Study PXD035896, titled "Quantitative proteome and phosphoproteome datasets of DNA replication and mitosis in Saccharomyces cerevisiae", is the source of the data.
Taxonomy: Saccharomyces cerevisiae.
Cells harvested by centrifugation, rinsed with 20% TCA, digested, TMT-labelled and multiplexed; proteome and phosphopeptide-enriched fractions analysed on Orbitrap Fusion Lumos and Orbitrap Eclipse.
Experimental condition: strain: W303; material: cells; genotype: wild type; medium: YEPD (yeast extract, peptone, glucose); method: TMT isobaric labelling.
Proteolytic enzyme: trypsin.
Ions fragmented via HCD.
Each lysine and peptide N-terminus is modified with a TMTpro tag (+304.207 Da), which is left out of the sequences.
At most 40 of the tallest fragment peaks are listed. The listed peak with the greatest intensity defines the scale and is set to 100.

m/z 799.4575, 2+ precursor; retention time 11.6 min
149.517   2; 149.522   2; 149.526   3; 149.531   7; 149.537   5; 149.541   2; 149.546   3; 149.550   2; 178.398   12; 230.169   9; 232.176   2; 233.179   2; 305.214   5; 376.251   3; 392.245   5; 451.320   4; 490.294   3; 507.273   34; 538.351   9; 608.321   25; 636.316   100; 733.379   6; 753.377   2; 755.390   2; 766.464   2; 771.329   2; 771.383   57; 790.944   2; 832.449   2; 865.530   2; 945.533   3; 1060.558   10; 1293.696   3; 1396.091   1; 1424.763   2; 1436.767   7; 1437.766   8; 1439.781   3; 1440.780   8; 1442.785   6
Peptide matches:
  ANGGEVLDSK (confidence 0.90)
Modifications: only the fixed ones; Calculated monoisotopic mass: 1596.8968 Da; Precursor mass error: +2.3 ppm; Matched intensity: 14%; Bond coverage: 7 of 9; Source protein: DNA-binding protein RAP1 (RAP1, P11938); Position in protein: 155-164
Fragment ions: y(1) 451.320, y(2) 538.351, y(4) 766.464, y(5) 865.530, b(1) 376.251, b(2) 490.294, b(5) 733.379, b(6) 832.449, b(7) 945.533, b(8) 1060.558, parent-17^2 790.944, whole tag 305.214